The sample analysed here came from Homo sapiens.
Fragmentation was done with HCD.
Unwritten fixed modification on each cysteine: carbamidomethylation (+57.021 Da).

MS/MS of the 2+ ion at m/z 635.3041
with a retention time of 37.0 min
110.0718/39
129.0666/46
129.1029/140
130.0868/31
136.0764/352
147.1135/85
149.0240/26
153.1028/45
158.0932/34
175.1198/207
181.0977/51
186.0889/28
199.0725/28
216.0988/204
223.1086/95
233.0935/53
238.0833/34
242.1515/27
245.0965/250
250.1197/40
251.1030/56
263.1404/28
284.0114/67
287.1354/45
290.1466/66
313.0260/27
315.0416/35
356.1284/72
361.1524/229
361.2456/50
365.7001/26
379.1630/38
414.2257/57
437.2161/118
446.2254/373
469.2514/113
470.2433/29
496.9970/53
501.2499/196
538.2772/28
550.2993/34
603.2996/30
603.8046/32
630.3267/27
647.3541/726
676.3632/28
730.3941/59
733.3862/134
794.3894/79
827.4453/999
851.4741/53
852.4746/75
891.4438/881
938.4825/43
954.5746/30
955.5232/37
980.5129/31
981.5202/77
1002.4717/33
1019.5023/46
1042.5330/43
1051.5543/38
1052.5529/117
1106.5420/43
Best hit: YSQPM[Oxidation]PLFDR
Certainty: 99%
Formula: C57H84N14O17S
Calculated mass: 1268.5860 Da
Precursor error: +6.1 ppm
Explained intensity: 74%
Residues the ladder does not order: none
Assignments: 175.1198 [y1]; 290.1466 [y2]; 437.2161 [y3]; 550.2993 [y4]; 647.3541 [y5]; 794.3894 [y6]; 891.4438 [y7]; 446.2254 [y7++]; 1019.5023 [y8]; 1106.5420 [y9]; 251.1030 [b2]; 379.1630 [b3]; 158.0932 [y1-NH3]; 630.3267 [y5-NH3]; 730.3941 [y6-CH4SO]; 827.4453 [y7-CH4SO]; 414.2257 [y7-CH4SO++]; 1002.4717 [y8-NH3]; 501.2499 [y8-H2O++]; 1042.5330 [y9-CH4SO]; 233.0935 [b2-H2O]; 361.1524 [b3-H2O]; 223.1086 [a2]; 603.2996 [prec-CH4SO++]; 216.0988 [int. SQ]; 245.0965 [int. PM[Oxidation]]; 136.0764 [imm(Y)]; 603.8046 [prec-CH4SO++ iso1]